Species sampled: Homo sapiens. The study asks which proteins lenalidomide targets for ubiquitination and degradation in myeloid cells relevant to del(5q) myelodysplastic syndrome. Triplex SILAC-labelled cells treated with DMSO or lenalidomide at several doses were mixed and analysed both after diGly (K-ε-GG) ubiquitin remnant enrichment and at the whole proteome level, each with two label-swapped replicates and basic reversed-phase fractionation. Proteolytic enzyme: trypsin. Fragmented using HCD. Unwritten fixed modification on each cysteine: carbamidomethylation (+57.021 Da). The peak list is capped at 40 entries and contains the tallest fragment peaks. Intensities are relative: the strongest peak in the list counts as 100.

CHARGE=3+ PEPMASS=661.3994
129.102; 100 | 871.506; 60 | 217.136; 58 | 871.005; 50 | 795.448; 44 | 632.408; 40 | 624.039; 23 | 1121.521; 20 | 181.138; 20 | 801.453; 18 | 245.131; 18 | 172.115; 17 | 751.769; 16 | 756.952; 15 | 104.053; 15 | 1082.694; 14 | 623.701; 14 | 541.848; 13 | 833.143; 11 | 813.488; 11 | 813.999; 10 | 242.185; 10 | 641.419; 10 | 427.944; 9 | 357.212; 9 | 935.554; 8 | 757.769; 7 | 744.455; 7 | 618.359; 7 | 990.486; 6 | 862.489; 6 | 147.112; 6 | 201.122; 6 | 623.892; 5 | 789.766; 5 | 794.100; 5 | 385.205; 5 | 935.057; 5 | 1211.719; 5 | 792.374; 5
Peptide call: IKDLSTIEPLKKLENLK
Estimated confidence: 0.99
Calculated mass: 1981.1823 Da | Mass error: -3.0 ppm | Matched intensity: 50% | Protein: Acidic leucine-rich nuclear phosphoprotein 32 family member A (ANP32A, P39687) | Residues: 100-116 | Organism: Homo sapiens | Neutral mass: 1981.176 Da
Fragment ions:
  147.112 y1
  744.455 y6
  1082.694 y9
  541.848 y9^2
  1211.719 y10
  756.952 y13^2
  813.488 y14^2
  871.005 y15^2
  935.057 y16^2
  623.701 y16^3
  242.185 b2
  357.212 b3
  129.102 y1-18
  862.489 y15-17^2
  624.039 y16^3+i
  871.506 y15^2+i
  935.554 y16^2+i